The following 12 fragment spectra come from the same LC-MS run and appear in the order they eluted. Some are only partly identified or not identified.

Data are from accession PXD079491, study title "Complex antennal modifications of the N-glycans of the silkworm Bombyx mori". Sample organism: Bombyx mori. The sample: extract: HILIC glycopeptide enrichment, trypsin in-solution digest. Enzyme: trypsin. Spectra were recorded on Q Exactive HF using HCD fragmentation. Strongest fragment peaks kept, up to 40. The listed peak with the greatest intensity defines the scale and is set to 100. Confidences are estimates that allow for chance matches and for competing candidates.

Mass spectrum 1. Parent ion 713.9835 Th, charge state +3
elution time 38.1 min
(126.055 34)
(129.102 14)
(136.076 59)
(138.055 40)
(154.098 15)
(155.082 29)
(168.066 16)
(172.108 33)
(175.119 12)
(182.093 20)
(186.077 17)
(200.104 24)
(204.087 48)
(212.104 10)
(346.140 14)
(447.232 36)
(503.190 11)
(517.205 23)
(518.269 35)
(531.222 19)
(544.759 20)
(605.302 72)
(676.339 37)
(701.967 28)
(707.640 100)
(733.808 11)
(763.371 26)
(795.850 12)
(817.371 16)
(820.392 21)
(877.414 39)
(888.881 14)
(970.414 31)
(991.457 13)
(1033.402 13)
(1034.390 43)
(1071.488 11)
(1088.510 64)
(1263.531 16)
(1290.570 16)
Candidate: QAYADYHSDPNGGSASAGQSR picked at isotope +1 [0.99]
Chemical formula: C87H127N29O35
Matched intensity: 75%
Interpreted peaks: y1 175.119, y4 447.232, y5 518.269, y6 605.302, y7 676.339, y8 763.371, y9 820.392, y10 877.414, y11 991.457, y12 1088.510, y12^2+ 544.759, y14 1290.570, y16^2+ 795.850, y18^2+ 888.881, y19^2+ 970.414, b2 200.104, y12-NH3 1071.488, b2-H2O 182.093, b3-NH3 346.140, b5-H2O 531.222, b9-H2O 1033.402, b9-NH3 1034.390, b9-H2O^2+ 517.205, a2 172.108, prec-H2O^3+ 707.640, int PN 212.104, int DYHS 503.190, imm(Y) 136.076

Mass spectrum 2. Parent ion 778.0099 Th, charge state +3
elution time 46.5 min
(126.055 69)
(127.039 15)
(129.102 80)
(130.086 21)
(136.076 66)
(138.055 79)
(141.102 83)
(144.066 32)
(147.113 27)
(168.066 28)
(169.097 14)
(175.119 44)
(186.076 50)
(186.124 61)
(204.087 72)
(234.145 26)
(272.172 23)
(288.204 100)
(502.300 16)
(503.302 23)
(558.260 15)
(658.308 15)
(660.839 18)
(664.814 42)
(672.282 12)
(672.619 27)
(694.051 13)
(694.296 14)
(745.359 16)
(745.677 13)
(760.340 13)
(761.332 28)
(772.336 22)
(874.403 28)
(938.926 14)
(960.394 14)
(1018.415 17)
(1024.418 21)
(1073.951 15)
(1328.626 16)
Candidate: (+57.02)-KVETNYEQHQNYDDNYSK [0.35] or another sequence or form [0.65]
Interpreted peaks: y1 147.113, y2 234.145, y8 1018.415, y16^2+ 1024.418, y17^2+ 1073.951, b1 186.124, y1-H2O 129.102, y1-NH3 130.086, prec-NH3^3+ 772.336, imm(Y) 136.076

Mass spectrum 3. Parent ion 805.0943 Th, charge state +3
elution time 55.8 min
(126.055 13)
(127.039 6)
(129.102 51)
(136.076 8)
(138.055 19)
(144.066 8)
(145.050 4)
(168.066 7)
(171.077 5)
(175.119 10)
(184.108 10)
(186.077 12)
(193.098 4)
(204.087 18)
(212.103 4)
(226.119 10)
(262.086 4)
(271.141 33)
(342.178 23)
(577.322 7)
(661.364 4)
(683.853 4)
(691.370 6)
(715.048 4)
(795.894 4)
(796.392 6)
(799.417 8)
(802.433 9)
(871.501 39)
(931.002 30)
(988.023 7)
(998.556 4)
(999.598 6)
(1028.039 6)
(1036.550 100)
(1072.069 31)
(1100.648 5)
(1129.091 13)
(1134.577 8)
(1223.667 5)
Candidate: (+57.02)-VNAPNPQQQRPGAPVPQPPAHR [0.35] or another sequence or form [0.65]
Interpreted peaks: y1 175.119, y5 577.322, y7 802.433, y9 998.556, y12 1223.667, y17^2+ 931.002, y18^2+ 988.023, y19^2+ 1036.550, y19^3+ 691.370, y20^2+ 1072.069, y20^3+ 715.048, y21^2+ 1129.091, b2 271.141, b3 342.178, y19-NH3^2+ 1028.039, a1 129.102, prec-NH3^3+ 799.417, int PN-CO 184.108, int PN 212.103, int PQ 226.119

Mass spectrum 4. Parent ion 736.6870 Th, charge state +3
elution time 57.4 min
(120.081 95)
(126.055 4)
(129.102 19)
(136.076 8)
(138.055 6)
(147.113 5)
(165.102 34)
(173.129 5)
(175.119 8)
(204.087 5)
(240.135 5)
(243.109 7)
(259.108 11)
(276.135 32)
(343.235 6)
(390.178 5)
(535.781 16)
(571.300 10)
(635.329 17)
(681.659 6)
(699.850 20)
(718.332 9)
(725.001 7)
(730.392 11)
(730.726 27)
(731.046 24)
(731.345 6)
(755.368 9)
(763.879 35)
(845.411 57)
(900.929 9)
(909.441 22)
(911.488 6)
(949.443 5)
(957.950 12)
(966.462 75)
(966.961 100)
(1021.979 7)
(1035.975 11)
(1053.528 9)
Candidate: FQNQYQEQAPVRPTGQC(+57.02)R picked at isotope +1 [0.95]
Chemical formula: C93H143N31O30S
Matched intensity: 75%
Source protein: Chitin-binding type-2 domain-containing protein (A0A8R2R3Z3)
Interpreted peaks: y1 175.119, y6 718.332, y9^2+ 535.781, y10^2+ 571.300, y11^2+ 635.329, y12^2+ 699.850, y13^2+ 763.879, y14^2+ 845.411, y15^2+ 909.441, y16^2+ 966.462, b2 276.135, b3 390.178, y9-NH3 1053.528, y13-NH3^2+ 755.368, y15-NH3^2+ 900.929, y16-NH3^2+ 957.950, y17-NH3^2+ 1021.979, b2-NH3 259.108, int QN 243.109, imm(F) 120.081, imm(Y) 136.076, y16^2+ 13C 966.961

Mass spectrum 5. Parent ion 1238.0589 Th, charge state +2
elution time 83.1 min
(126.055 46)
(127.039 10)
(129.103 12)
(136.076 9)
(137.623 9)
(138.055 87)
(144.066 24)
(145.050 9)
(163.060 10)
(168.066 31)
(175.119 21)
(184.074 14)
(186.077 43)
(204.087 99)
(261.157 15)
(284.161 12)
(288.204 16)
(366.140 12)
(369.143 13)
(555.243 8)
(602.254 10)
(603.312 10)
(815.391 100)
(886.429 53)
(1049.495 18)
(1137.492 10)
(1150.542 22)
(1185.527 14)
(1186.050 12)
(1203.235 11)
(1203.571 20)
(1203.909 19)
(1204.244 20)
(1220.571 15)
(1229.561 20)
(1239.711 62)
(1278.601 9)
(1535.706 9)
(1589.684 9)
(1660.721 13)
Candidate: ITSVSC(+57.02)EYEQQTYAPDDQVNK [0.90]
Chemical formula: C104H159N27O41S
Matched intensity: 31%
Source protein: TIN-ag-RP (100144548, A0MA79)
Interpreted peaks: y2 261.157, y5 603.312, y7 815.391, y8 886.429, y9 1049.495, y10 1150.542, y11 1278.601, y13 1535.706, b13 1589.684, b14 1660.721, y1-H2O 129.103, b3-H2O 284.161, int PDDQV 555.243, imm(Y) 136.076

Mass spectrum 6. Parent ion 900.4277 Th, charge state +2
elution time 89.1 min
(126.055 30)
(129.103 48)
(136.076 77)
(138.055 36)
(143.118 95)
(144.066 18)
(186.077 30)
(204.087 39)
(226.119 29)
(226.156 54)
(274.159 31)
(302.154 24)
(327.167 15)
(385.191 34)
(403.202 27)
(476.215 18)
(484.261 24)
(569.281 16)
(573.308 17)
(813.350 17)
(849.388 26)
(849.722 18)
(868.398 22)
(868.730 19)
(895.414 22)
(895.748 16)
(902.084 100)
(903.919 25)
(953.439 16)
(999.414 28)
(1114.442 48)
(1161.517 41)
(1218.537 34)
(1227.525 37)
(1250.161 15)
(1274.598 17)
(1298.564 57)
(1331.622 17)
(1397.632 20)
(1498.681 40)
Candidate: IM(+57.02)TVAIDADEDEHQR [0.35] or (+57.02)-IMTVAIDADEDEHQR [0.30] or another sequence or form [0.35]
Interpreted peaks, taking the likeliest candidate: y4 569.281, y6 813.350, y8 999.414, y9 1114.442, y10 1227.525, y11 1298.564, y12 1397.632, y13 1498.681, b2 302.154, b3 403.202, b5 573.308, b3-H2O 385.191, b4-H2O 484.261, a2 274.159

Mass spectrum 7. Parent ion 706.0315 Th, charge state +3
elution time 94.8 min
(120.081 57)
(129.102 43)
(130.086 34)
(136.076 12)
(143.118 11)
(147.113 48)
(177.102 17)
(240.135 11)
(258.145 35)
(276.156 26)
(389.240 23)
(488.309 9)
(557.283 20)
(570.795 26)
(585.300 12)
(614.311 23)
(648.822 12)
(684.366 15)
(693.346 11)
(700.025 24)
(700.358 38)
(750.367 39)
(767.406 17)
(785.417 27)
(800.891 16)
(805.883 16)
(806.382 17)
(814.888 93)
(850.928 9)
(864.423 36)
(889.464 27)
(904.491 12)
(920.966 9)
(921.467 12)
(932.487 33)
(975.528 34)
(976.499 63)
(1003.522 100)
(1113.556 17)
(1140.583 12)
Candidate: (+57.02)-LREEVTFAHSSANEVLEK [0.65] or another sequence or form [0.35]
Interpreted peaks: y1 147.113, y2 276.156, y3 389.240, y4 488.309, y8 889.464, y9 976.499, y10 1113.556, y10^2+ 557.283, b4 585.300, b5 684.366, b6 785.417, b7 932.487, b8 1003.522, b9 1140.583, b9^2+ 570.795, b10^2+ 614.311, b12^2+ 693.346, b13^2+ 750.367, b14^2+ 814.888, b15^2+ 864.423, b16^2+ 920.966, y1-H2O 129.102, y1-NH3 130.086, y2-H2O 258.145, b6-H2O 767.406, b11-H2O^2+ 648.822, b14-H2O^2+ 805.883, b14-NH3^2+ 806.382, a1 143.118, a7 904.491, a8 975.528, prec-H2O^3+ 700.025, prec-NH3^3+ 700.358, imm(F) 120.081, b16^2+ 13C 921.467

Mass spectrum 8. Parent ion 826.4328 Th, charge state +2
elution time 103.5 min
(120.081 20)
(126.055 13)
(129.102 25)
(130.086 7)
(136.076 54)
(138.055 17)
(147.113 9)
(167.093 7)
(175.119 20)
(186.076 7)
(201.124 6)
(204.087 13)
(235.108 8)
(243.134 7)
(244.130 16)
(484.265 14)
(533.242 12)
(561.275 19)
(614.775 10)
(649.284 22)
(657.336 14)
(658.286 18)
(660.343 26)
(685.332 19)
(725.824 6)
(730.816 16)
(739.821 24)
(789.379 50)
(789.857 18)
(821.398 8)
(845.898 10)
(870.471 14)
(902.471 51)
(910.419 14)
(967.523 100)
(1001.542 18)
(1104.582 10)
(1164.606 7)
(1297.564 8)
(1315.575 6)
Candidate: AYIEAHPPSPSVVER [0.90]
Chemical formula: C74H114N20O23
Matched intensity: 34%
Interpreted peaks: y1 175.119, y8 870.471, y9 967.523, y9^2+ 484.265, y10 1104.582, b2 235.108, b6 685.332, a6 657.336, imm(Y) 136.076

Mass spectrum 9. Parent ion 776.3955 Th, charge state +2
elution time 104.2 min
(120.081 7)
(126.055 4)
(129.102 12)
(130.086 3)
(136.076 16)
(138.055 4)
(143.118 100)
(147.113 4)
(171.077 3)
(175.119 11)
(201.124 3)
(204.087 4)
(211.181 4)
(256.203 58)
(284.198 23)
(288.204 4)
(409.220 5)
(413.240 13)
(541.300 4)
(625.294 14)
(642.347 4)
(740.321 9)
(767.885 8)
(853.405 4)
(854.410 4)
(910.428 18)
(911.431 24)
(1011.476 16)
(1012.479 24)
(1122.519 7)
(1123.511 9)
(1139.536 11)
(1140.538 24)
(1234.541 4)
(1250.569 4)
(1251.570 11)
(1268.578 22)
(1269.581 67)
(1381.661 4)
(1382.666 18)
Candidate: (+57.02)-ILEQTGLDSESFR [0.85] or another sequence or form [0.15]
Chemical formula: C66H106N18O25
Matched intensity: 57%
Interpreted peaks: y1 175.119, y3 409.220, y5 625.294, y6 740.321, y7 853.405, y8 910.428, y9 1011.476, y10 1139.536, y11 1268.578, y12 1381.661, b2 284.198, b3 413.240, b4 541.300, b5 642.347, y10-NH3 1122.519, y11-H2O 1250.569, a1 143.118, a2 256.203, imm(F) 120.081

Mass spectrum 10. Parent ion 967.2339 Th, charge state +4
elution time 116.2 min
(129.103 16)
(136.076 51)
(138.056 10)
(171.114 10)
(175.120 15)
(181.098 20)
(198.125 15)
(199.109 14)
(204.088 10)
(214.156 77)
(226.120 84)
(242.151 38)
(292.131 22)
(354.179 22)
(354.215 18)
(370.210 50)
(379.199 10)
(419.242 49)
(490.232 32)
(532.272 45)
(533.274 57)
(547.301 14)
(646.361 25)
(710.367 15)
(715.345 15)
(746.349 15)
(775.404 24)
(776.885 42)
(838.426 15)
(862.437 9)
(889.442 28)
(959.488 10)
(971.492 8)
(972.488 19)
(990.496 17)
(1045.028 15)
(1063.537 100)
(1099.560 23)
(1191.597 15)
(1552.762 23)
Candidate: (+57.02)-ALQYIESQPQKPQQTYQPQPTYQPQQYQPFR [0.75] or another sequence or form [0.25]
Interpreted peaks: y1 175.120, y3 419.242, y4 547.301, y5 710.367, y6 838.426, y8 1063.537, y8^2+ 532.272, y9 1191.597, y12 1552.762, y12^2+ 776.885, y14^2+ 889.442, y23^3+ 959.488, b2 242.151, b3 370.210, b4 533.274, b5 646.361, b6 775.404, b7 862.437, b8 990.496, b17^2+ 1045.028, b8-H2O 972.488, a2 214.156, int PT-CO 171.114, int PT-H2O 181.098, int QP-CO 198.125, int PT 199.109, int QP 226.120, int QY 292.131, int QPQ 354.179, int PQK 354.215, int TYQP 490.232, int PQPTYQ 715.345, int PQQTYQ 746.349, imm(Y) 136.076

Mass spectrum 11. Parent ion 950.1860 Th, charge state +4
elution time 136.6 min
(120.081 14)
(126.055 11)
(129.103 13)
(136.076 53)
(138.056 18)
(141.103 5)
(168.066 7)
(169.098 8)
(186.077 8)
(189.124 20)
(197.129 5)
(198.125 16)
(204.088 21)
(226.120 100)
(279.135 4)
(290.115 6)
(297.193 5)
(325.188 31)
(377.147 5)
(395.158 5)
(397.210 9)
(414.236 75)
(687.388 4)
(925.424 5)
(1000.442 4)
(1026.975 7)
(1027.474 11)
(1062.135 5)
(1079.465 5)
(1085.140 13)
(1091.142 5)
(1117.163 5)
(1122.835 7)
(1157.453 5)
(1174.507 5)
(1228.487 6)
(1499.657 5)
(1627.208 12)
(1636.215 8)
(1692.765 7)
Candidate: GSYSYTNTDGKPETITYFADETGYHAQGESIPQVA [0.60] or another sequence or form [0.40]
Interpreted peaks: y2 189.124, y4 414.236, b4 395.158, b11 1174.507, b27^2+ 1499.657, b29^3+ 1062.135, b30^2+ 1636.215, b30^3+ 1091.142, b31^2+ 1692.765, y4-NH3 397.210, b3-H2O 290.115, b4-H2O 377.147, b30-H2O^2+ 1627.208, int PQ-CO 198.125, int PQ 226.120, int PQV 325.188, imm(F) 120.081, imm(Y) 136.076

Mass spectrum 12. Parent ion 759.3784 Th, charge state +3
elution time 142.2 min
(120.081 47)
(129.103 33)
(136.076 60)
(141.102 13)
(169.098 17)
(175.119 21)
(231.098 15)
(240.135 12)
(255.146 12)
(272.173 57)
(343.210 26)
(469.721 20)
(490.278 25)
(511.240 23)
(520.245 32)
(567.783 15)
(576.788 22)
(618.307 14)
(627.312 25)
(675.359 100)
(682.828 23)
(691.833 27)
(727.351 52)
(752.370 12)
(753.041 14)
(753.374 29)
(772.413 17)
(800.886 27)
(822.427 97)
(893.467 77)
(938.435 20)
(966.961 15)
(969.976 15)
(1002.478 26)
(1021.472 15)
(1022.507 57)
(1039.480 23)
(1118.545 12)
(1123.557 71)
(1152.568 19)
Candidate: KAHEASQADTLTEAFGQFAPR picked at isotope +1 [0.99]
Chemical formula: C99H151N29O33
Matched intensity: 88%
Interpreted peaks: y1 175.119, y2 272.173, y3 343.210, y4 490.278, y6 675.359, y7 822.427, y8 893.467, y9 1022.507, y10 1123.557, b7 752.370, b9 938.435, b9^2+ 469.721, b10 1039.480, b10^2+ 520.245, b11 1152.568, b11^2+ 576.788, b12^2+ 627.312, b13^2+ 691.833, b14^2+ 727.351, b15^2+ 800.886, b18^2+ 966.961, b19^2+ 1002.478, y2-NH3 255.146, b10-H2O 1021.472, b10-H2O^2+ 511.240, b11-H2O^2+ 567.783, b12-H2O^2+ 618.307, b13-H2O^2+ 682.828, prec-H2O^3+ 753.041, prec-NH3^3+ 753.374, int AP-CO 141.102, int AP 169.098, int TE 231.098, imm(F) 120.081